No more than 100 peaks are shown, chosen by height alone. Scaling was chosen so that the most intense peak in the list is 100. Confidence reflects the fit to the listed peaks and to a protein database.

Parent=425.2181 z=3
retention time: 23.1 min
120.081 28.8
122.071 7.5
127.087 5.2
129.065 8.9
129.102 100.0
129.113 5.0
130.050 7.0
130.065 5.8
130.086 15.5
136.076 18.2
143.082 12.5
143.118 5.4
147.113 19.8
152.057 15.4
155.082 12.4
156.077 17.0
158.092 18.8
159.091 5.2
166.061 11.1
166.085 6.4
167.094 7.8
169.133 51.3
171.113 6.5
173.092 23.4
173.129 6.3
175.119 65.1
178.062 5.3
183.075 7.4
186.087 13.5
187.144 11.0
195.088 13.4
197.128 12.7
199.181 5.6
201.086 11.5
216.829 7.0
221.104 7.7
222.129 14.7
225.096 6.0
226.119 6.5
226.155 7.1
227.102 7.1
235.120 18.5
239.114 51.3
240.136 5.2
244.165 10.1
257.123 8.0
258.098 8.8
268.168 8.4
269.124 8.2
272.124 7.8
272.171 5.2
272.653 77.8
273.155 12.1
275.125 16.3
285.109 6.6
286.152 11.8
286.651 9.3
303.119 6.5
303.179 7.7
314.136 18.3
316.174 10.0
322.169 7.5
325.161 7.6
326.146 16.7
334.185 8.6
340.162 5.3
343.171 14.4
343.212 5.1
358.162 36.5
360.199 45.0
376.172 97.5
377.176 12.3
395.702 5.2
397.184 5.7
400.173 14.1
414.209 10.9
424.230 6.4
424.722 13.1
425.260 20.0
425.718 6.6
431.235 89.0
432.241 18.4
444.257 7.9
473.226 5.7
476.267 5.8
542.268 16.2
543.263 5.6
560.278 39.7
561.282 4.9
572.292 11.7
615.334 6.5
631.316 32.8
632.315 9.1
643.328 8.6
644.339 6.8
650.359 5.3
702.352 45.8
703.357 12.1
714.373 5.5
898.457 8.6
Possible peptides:
* THHPVAAEAGQR [99%]
Precursor mass error: +0.1 ppm; Cleavages seen: 10 of 11; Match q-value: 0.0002; Stretches of unproven order: T1-H2
Fragment ions: 175.119 = y1 | 303.179 = y2 | 360.199 = y3 | 431.235 = y4 | 560.278 = y5 | 631.316 = y6 | 702.352 = y7 | 239.114 = b2 | 376.172 = b3 | 473.226 = b4 | 572.292 = b5 | 643.328 = b6 | 322.169 = b6++ | 714.373 = b7 | 158.092 = y1-NH3 | 286.152 = y2-NH3 | 343.171 = y3-NH3 | 414.209 = y4-NH3 | 542.268 = y5-H2O | 221.104 = b2-H2O | 358.162 = b3-H2O | 615.334 = a6 | 129.065 = int(AG) | 143.082 = int(AA) | 143.118 = int(VA-CO) | 169.133 = int(PV-CO) | 171.113 = int(VA) | 173.092 = int(AE-CO) | 183.075 = int(AE-H2O) | 186.087 = int(GQ) | 197.128 = int(PV) | 201.086 = int(AE) | 235.120 = int(HP) | 257.123 = int(AGQ) | 272.124 = int(AAE) | 275.125 = int(HH) | 334.185 = int(HPV) | 129.113 = Imm-R | 377.176 = b3 iso1 | 432.241 = y4 iso1 | 561.282 = y5 iso1 | 632.315 = y6 iso1 | 703.357 = y7 iso1

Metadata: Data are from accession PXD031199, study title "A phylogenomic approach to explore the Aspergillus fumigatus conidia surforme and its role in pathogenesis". Enzyme used for proteolysis: trypsin. The data come from Q Exactive HF.